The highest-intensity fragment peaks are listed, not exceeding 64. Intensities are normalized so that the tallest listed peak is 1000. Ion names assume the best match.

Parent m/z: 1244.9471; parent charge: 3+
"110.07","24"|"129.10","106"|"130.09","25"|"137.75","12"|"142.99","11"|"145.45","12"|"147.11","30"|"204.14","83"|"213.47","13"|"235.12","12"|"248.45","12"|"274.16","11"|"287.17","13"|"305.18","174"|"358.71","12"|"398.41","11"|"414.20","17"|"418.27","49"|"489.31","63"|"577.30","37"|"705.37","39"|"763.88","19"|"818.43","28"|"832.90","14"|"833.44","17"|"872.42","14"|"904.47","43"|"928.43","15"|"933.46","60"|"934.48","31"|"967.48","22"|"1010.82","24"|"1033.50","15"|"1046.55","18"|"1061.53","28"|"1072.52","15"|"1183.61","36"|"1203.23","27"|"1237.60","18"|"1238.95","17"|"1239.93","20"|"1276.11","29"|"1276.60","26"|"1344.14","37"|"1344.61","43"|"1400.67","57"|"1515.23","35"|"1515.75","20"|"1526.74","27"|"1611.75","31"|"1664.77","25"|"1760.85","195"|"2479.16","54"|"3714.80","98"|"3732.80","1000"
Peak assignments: 110.07: immonium H | 129.10: y1-H2O | 130.09: y1-NH3 | 147.11: y1 | 204.14: y2 | 235.12: int. PH | 274.16: b2-H2O | 287.17: y3-H2O | 305.18: y3 | 414.20: int. LGDQ | 418.27: y4 | 489.31: y5 | 577.30: b5 | 705.37: b6 | 763.88: y14++ | 818.43: b7 | 833.44: y8 | 872.42: y16-NH3++ | 904.47: y9 | 933.46: b8 | 1046.55: b9 | 1061.53: y19++ | 1183.61: b10 | 1237.60: b11-NH3 | 1238.95: precursor-H2O+++ | 1344.14: y25++ | 1400.67: y26++ | 1526.74: y14 | 1611.75: b15 | 1664.77: y31++ | 1760.85: y16 | 2479.16: y23 | 3732.80: precursor
Shortlist:
* KYLGDQIDIHAGGQDLTFPHHENEIAQSEALTGK - very strong
Elemental formula: C163H250N46O55 | Calculated mass: 3731.8180 Da | Precursor mass error: +0.4 ppm | Intensity explained: 82% | Cleavages seen: 18 of 33 | From protein: Cysteine--tRNA ligase (cysS, Q06752) | Position in protein: 215-248 | Precursor neutral mass: 3731.819 Da | Order not fixed by the main ion series: K1-L3, G4-D5, G12-D15, L16-F18, P19-H20, H21-I25, Q27-E29

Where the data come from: Taxonomy: Bacillus subtilis subsp. subtilis str. 168. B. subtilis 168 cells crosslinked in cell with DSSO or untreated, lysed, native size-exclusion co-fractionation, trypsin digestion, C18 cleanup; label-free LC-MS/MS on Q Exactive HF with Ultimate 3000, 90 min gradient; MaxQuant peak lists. The sample: strain: 168. Proteolysis: trypsin.